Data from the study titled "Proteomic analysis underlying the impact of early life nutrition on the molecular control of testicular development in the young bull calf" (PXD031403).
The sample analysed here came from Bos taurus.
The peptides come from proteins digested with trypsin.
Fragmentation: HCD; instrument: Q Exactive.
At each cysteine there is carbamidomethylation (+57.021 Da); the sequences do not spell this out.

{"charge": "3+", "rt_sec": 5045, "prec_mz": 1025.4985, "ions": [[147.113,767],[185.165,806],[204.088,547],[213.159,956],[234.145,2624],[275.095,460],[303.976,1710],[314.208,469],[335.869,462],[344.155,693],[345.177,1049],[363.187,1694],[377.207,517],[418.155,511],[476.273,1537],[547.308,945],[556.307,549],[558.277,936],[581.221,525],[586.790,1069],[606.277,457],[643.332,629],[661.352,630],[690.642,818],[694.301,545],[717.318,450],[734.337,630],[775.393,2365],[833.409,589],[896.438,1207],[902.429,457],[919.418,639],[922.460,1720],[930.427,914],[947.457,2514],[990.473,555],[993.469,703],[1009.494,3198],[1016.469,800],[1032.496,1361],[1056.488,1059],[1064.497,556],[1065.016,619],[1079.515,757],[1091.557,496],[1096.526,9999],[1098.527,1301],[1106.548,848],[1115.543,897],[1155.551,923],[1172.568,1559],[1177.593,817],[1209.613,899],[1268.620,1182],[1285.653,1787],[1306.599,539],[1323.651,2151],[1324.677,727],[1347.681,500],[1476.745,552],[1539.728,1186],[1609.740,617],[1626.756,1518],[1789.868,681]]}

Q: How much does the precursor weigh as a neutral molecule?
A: M = (m/z − 1.00728) × 3 = 3073.474 Da.

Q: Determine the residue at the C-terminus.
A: Lysine (K).

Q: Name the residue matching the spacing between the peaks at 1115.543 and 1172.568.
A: Observed difference: 57.025. Matching residue: glycine (G). Residue mass: 57.021.

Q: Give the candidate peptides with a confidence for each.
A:
* VITNQYNNPAGLYSSENISSFNNALESK: high, 99%

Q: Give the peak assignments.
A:
* 1096.526 = y10
* 1009.494 = y9
* 234.145 = y2
* 947.457 = b8
* 775.393 = y7
* 1323.651 = y12
* 1285.653 = b12
* 922.460 = y8
* 363.187 = y3
* 1172.568 = b11
* 476.273 = y4
* 1626.756 = y15
* 1098.527 = b10-17
* 1539.728 = y14
* 1268.620 = b12-17
* 345.177 = y3-18
* 213.159 = b2
* 547.308 = y5
* 1155.551 = b11-17
* 930.427 = b8-17
* 1209.613 = y11
* 1115.543 = b10
* 185.165 = a2
* 147.113 = y1
* 344.155 = TNQ internal
* 661.352 = y6
* 1609.740 = y15-17
* 833.409 = b7
* 556.307 = b5
* 418.155 = SSEN internal
* 314.208 = b3

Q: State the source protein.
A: PDZ and LIM domain protein 1 (PDLIM1, Q5E9E1), residues 139 to 166.

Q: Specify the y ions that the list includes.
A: y1, y2, y3, y4, y5, y6, y7, y8, y9, y10, y11, y12, y14 and y15.

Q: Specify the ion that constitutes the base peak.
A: Peak m/z 1096.526 -> y10: the last 10 residues (SSFNNALESK), charge 1+.